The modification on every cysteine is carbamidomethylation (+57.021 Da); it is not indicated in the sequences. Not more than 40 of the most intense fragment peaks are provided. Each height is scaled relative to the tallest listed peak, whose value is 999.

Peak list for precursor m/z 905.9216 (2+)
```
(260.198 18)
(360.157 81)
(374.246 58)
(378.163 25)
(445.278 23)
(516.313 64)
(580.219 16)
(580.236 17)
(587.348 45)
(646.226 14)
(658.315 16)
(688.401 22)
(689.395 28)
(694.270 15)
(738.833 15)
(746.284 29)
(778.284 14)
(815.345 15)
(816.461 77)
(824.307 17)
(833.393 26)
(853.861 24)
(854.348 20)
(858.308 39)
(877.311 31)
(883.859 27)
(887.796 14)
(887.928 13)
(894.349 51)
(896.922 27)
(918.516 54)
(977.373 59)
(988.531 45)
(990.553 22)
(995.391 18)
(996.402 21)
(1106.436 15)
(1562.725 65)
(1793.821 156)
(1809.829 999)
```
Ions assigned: 260.198 is y2 +LK, 374.246 is y3 +N, 445.278 is y4 +A, 516.313 is y5 +A, 587.348 is y6 +A, 688.401 is y7 +T, 816.461 is y8 +Q, 988.531 is y10 +AT, 1562.725 is y15, 378.163 is b3 +FTE, 580.219 is b5 +SD, 694.270 is b6 +N, 894.349 is b8 +EA, 995.391 is b9 +T, 360.157 is b3-H2O, 877.311 is b8-NH3, 977.373 is b9-H2O, 1106.436 is b10-NH3, 896.922 is precursor-H2O^2, 996.402 is b9 isotope
Suggested sequence: FTESDNEATQTAAANLK
Confidence in the match: secure
Not ruled out: nothing close
Modifications: none
Matched intensity: 33%
Backbone bonds with an ion: 13 of 16

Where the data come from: The specimen is from Akkermansia muciniphila ATCC BAA-835. The sample: strain: ATCC BAA-835; treatment: monoculture; medium: BHI base medium; material: cell pellet; time: 24 h. Cleaved with trypsin. Instrument | timsTOF Pro.